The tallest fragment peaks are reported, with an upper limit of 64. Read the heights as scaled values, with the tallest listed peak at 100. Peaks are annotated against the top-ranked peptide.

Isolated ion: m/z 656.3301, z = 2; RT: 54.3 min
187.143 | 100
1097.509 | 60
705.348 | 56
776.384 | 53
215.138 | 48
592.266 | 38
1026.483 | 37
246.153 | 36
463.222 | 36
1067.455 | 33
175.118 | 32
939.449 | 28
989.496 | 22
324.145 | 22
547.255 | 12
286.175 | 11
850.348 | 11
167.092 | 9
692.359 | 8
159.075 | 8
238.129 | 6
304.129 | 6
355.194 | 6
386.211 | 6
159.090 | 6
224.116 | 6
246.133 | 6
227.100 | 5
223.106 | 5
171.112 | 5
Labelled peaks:
mz,ion
175.118,y1 +R
463.222,y5
592.266,y6 +E
705.348,y7 +I
776.384,y8 +A
939.449,y9 +Y
1026.483,y10 +S
1097.509,y11 +A
215.138,b2 +TL
286.175,b3 +A
355.194,b4-H2O
187.143,a2
159.075,int AS
Possible identities:
- TLASYAIEGGSSR (prob. 0.99)
Calculated mass: 1310.6466 Da; Matched intensity: 72%; Backbone bonds with an ion: 8 of 12; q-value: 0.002; Precursor neutral mass: 1310.646 Da; Order taken from the database: T1-L2, G9-S12

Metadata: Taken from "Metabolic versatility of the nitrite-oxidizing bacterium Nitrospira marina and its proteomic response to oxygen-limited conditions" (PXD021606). organism=Nitrospira marina Nb-295. Conditions of this sample: strain: Nb-295; material: cells. Peptides were produced with trypsin as the protease. Note that the instrument was Q Exactive.